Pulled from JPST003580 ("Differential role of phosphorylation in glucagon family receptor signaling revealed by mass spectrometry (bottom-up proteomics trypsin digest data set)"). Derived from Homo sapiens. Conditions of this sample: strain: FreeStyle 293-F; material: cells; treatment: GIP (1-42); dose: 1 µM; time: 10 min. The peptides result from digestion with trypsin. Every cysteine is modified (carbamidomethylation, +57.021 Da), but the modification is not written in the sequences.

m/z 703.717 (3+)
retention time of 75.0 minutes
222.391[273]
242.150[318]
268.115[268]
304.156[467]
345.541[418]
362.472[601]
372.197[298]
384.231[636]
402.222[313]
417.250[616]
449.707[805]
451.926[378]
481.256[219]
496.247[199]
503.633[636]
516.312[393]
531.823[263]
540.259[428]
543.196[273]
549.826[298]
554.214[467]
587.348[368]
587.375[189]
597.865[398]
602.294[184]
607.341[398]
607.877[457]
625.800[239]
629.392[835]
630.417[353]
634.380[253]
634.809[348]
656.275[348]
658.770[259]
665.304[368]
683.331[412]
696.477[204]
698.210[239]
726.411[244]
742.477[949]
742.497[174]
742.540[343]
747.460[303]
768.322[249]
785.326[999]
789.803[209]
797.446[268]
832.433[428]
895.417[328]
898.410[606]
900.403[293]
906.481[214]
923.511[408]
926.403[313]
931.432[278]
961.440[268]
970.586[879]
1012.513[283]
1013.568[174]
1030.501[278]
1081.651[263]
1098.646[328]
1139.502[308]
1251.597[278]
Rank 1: CHSSALELLQEVIIVLER [0.99]
Mods: only the fixed ones | Calculated mass: 2108.1300 Da | Share of listed intensity explained: 36% | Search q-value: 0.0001 | Source protein: E3 ubiquitin-protein ligase TRIM21 (TRIM21, P19474) | Organism: Homo sapiens
Fragment matches:
222.391[273] n/a
242.150[318] n/a
268.115[268] n/a
304.156[467] y2
345.541[418] n/a
362.472[601] n/a
372.197[298] n/a
384.231[636] n/a
402.222[313] n/a
417.250[616] y3
449.707[805] b8^2
451.926[378] n/a
481.256[219] n/a
496.247[199] n/a
503.633[636] n/a
516.312[393] y4
531.823[263] n/a
540.259[428] n/a
543.196[273] b5
549.826[298] y9^2
554.214[467] n/a
587.348[368] n/a
587.375[189] n/a
597.865[398] y10-17^2
602.294[184] n/a
607.341[398] n/a
607.877[457] n/a
625.800[239] b11-18^2
629.392[835] y5
630.417[353] n/a
634.380[253] n/a
634.809[348] b11^2
656.275[348] b6
658.770[259] n/a
665.304[368] n/a
683.331[412] n/a
696.477[204] n/a
698.210[239] n/a
726.411[244] n/a
742.477[949] y6
742.497[174] n/a
742.540[343] n/a
747.460[303] n/a
768.322[249] n/a
785.326[999] b7
789.803[209] n/a
797.446[268] n/a
832.433[428] n/a
895.417[328] n/a
898.410[606] b8
900.403[293] n/a
906.481[214] n/a
923.511[408] n/a
926.403[313] n/a
931.432[278] n/a
961.440[268] n/a
970.586[879] y8
1012.513[283] n/a
1013.568[174] n/a
1030.501[278] n/a
1081.651[263] n/a
1098.646[328] y9
1139.502[308] n/a
1251.597[278] n/a